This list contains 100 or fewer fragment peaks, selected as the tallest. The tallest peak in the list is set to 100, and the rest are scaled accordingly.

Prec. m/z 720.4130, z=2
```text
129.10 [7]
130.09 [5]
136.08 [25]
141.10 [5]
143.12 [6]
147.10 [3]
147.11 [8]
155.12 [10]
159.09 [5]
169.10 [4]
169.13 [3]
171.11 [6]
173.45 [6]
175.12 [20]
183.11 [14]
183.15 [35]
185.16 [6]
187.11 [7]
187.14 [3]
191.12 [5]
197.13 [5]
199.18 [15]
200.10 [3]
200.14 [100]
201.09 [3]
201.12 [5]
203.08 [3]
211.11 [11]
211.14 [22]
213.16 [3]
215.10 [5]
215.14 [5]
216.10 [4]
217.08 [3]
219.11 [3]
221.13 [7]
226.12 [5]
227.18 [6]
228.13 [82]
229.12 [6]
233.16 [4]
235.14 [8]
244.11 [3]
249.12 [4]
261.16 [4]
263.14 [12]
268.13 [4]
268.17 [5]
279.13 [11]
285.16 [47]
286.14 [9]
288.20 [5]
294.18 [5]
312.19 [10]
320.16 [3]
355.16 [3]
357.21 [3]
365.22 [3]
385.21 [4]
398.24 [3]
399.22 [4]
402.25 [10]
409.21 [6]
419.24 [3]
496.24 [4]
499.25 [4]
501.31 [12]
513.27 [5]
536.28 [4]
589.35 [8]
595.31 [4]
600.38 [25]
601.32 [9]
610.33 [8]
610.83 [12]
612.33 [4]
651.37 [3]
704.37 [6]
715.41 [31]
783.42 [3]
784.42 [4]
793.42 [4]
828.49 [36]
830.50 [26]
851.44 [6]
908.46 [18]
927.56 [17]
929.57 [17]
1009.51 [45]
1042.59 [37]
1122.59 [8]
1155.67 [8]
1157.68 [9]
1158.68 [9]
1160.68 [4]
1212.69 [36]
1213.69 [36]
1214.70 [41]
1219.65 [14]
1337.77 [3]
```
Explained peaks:
* 143.12 = LG-CO internal
* 171.11 = LG internal
* 175.12 = y(1)
* 185.16 = VL-CO internal
* 187.11 = DV-CO internal
* 200.14 = a(2)
* 201.12 = LD-CO internal
* 211.11 = b(2)-NH3
* 213.16 = VL internal
* 215.10 = DV internal
* 228.13 = b(2)
* 229.12 = LD internal
* 268.13 = b(3)-NH3
* 285.16 = b(3)
* 286.14 = GLD internal
* 288.20 = y(2)
* 385.21 = GLDV internal
* 398.24 = b(4)
* 399.22 = LGLD internal
* 402.25 = y(3)
* 496.24 = b(5)-NH3
* 501.31 = y(4)
* 513.27 = b(5)
* 595.31 = b(6)-NH3
* 600.38 = y(5)
* 612.33 = b(6)
* 715.41 = y(6)
* 828.49 = y(7)
* 927.56 = y(8)
* 1042.59 = y(9)
* 1155.67 = y(10)
* 1212.69 = y(11)
* 1213.69 = y(11) iso1
* 1214.70 = y(11) iso2
Candidate: NLGLDVLDVVNLR
Match confidence: 99%
Other candidates: n/a
Monoisotopic mass: 1438.8144 Da | Intensity explained: 55% | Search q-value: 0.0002 | Protein: Pyridoxine 4-dehydrogenase (pdxI, P25906) | Residues: 114-126 | Taxon: Escherichia coli

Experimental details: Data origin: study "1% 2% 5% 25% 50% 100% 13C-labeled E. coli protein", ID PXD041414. Sample origin: Escherichia coli. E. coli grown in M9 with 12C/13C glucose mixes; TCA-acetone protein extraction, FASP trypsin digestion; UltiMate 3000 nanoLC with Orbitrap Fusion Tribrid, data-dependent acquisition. Sample details: material: cells; medium: M9 minimal medium with glucose; extract: TCA-acetone protein extract, FASP tryptic digest; treatment: 13C-glucose labelling; dose: 5% 13C atom abundance. Digestion was done with trypsin. Acquisition: HCD on Orbitrap Fusion.